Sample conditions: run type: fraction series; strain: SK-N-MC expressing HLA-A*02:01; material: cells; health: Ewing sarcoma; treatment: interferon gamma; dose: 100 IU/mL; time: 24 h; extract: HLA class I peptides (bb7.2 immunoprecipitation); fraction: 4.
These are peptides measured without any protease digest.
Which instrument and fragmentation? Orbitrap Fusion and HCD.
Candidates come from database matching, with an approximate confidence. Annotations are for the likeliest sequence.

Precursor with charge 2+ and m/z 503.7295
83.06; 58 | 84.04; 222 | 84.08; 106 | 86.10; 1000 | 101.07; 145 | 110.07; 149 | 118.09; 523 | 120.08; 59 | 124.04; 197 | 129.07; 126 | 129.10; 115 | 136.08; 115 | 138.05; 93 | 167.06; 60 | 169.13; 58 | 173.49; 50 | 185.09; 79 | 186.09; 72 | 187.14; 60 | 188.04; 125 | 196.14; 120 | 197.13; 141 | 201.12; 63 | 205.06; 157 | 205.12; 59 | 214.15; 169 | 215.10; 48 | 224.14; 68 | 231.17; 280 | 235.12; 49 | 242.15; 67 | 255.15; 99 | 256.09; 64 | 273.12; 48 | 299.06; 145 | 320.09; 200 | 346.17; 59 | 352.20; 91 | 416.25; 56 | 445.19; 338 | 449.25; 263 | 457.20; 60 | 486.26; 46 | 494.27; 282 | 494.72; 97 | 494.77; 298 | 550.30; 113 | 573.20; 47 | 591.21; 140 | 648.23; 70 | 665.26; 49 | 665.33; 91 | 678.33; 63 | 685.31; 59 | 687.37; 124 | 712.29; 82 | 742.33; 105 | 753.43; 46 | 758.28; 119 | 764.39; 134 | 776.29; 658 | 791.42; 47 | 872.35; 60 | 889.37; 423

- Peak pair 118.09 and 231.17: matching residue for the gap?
  They sit 113.08 apart, and that matches leucine or isoleucine (L/I) (residue mass 113.08).

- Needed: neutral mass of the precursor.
  1005.444 Da, obtained as 2 × (m/z − 1.00728).

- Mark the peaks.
  y1 +V at 118.09, y2 +L at 231.17, y4 +GQ at 416.25, y7 +PSS at 687.37, b2 +GM(ox) at 205.06, b3 +D at 320.09, b6 +PSS at 591.21, b7 +G at 648.23, b8 +Q at 776.29, b9 +L at 889.37, y5-NH3 at 486.26, b3-CH4SO at 256.09, b6-H2O at 573.20, b8-CH4SO at 712.29, b8-H2O at 758.28, b9-NH3 at 872.35, p-H2O 2+ at 494.72, internal PS at 185.09, internal GQ at 186.09, internal SGQ at 273.12, internal PSSGQ at 457.20, immonium Q-NH3 at 84.04, immonium L/I at 86.10, immonium Q at 101.07

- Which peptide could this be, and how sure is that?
  1. GM(ox)DPSSGQLV	99%
Looks chimeric with: QIVDTPPHV [z=2] - b2 at 242.15, y2 at 255.15, y3 at 352.20, y4 at 449.25, y5 at 550.30, y6 at 665.33, y7 at 764.39